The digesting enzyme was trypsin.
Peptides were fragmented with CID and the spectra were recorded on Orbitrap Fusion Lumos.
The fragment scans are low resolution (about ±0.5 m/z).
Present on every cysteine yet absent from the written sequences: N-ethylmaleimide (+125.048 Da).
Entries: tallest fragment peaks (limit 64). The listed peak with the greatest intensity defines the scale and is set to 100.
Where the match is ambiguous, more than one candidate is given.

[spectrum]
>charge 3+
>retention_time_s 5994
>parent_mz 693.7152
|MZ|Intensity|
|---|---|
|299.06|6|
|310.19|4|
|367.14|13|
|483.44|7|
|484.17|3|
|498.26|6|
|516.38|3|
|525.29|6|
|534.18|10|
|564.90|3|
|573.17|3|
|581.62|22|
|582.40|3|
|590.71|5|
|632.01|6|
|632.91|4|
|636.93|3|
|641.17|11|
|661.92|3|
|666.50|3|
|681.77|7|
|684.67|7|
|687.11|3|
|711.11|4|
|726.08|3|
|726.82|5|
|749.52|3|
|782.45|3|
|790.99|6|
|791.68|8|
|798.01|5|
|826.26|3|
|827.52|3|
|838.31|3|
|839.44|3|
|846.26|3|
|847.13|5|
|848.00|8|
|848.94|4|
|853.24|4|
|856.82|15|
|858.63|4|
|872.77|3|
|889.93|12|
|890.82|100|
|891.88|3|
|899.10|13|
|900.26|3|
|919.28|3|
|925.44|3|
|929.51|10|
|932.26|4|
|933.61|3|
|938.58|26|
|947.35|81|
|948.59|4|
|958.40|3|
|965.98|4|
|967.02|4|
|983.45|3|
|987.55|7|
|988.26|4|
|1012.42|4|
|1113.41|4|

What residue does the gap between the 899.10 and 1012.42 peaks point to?
A difference of 113.32 is observed; it matches leucine or isoleucine (L/I), residue mass 113.08.

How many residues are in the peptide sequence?
A total of 19 residues.

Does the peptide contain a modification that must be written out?
No, nothing to report.

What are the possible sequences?
- NARPTLSLLTITSNVMYGK | secure, 99%

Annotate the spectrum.
367.14	y3
534.18	b10²⁺
581.62	b11-H2O²⁺
590.71	b11²⁺
641.17	b12²⁺
711.11	y6
791.68	b15²⁺
853.24	b8
856.82	b16²⁺
899.10	y8
900.26	y8 iso1
929.51	b17-H2O²⁺
938.58	b17²⁺ or y17-H2O²⁺
947.35	y17²⁺
1012.42	y9
1113.41	y10

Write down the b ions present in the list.
b8, b10, b11, b12, b15 and b16.

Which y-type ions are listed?
y3, y6, y8, y9, y10 and y17.

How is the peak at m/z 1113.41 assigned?
Peak m/z 1113.41 -> y10: the last 10 residues (TITSNVMYGK), charge 1+.

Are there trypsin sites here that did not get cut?
The peptide contains none.